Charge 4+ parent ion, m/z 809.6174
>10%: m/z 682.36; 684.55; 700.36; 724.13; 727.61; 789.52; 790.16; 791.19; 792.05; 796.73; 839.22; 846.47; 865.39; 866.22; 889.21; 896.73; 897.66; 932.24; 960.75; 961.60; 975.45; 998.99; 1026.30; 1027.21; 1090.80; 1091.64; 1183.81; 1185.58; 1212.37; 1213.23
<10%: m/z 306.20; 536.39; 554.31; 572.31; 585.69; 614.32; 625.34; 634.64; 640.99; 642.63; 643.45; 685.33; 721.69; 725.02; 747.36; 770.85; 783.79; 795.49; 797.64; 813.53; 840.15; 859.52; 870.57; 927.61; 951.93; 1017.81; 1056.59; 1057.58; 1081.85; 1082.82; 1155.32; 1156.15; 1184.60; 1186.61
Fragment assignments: y(2) +MR (306.20); y(8)(2+) (536.39); y(9)(2+) +V (585.69); y(10)(2+) +L (642.63); y(11)(2+) +Y (724.13); y(13)(2+) +VM (839.22); y(14)(2+) +D (896.73); y(15)(2+) +Q (960.75); y(15)(3+) (640.99); y(16)(2+) +M (1026.30); y(16)(3+) (684.55); y(17)(2+) +E (1090.80); y(17)(3+) (727.61); y(18)(2+) +E (1155.32); y(19)(2+) +G (1183.81); y(20)(2+) +G (1212.37); y(22)(3+) +GL (865.39); y(23)(3+) +A (889.21); b(5) (572.31); b(7) +AG (700.36); b(8) +L (813.53); b(9) +G (870.57); b(10) +G (927.61); b(11) +E (1056.59); b(12) +E (1185.58); b(5)-H2O (554.31); b(6)-H2O (625.34); b(7)-H2O (682.36); b(8)-H2O (795.49); y(19)(3+) or y(12)(2+) (789.52); b(11) isotope (1057.58); b(12) isotope (1186.61)
Call: ELAEEAGLGGEEMQDVMYLVTEYKEDMR
P(correct): 99%
PTMs: none
Elemental formula: C137H215N33O51S3
Monoisotopic mass: 3234.4407 Da
Precursor error: -0.1 ppm
Bonds covered: 16 of 27
From protein: Uncharacterized protein (CHLRE_07g313450v5, A0A2K3DII2)
Location: 356-383

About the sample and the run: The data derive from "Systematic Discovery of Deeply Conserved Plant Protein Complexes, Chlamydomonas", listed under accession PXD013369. Organism(s): Chlamydomonas reinhardtii. Conditions of this sample: run type: fraction series; strain: UTEX 2337 (cell wall-less); material: whole cells; extract: nuclear extract (CelLytic PN kit); method: size exclusion fractionation (BioSep-SEC-s4000), Orbitrap Fusion; fraction: 27. Digestion of the proteins employed trypsin. Expect fragment mass errors of up to 0.5 m/z.